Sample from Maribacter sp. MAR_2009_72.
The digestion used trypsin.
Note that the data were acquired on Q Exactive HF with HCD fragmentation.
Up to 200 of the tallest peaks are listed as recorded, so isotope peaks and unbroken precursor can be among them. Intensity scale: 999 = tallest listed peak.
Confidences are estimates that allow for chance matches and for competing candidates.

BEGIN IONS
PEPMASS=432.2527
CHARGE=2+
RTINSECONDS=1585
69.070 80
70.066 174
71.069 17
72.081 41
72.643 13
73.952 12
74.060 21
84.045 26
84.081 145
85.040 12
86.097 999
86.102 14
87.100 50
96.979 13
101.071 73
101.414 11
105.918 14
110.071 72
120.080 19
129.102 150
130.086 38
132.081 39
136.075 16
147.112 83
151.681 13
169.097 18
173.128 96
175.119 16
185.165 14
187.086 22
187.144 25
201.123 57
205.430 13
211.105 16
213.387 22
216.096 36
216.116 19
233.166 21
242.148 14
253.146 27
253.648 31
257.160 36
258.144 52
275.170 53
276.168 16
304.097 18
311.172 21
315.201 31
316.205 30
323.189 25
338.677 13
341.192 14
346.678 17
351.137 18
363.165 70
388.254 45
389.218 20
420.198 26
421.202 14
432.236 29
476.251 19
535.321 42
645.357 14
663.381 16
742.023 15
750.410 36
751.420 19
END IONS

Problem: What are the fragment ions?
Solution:
ion	m/z
y1+ +K	147.11
y2+ +Q	275.17
y3+ +I	388.25
y4+ +F	535.32
y5+ +Q	663.38
y6+ +S	750.41
b2+ +IS	201.12
b4+ +QF	476.25
y1-H2O+	129.10
y1-NH3+	130.09
y2-H2O+	257.16
y2-NH3+	258.14
b3-H2O+	311.17
a2+	173.13
internal SQ	216.10
internal IQ	242.15
internal SQF	363.17
internal QFI	389.22
imm(Q-NH3)	84.05
imm(K-NH3)	84.08
imm(L/I)	86.10
imm(Q)	101.07
imm(F)	120.08
imm(L/I) isotope	87.10
y6+ isotope	751.42

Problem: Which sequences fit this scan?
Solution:
1. ISQFIQK	0.99

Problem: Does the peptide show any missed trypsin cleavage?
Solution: The peptide contains none.

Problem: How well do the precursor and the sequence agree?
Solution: The calculated m/z comes out at 432.2529, for an error of -0.5 ppm.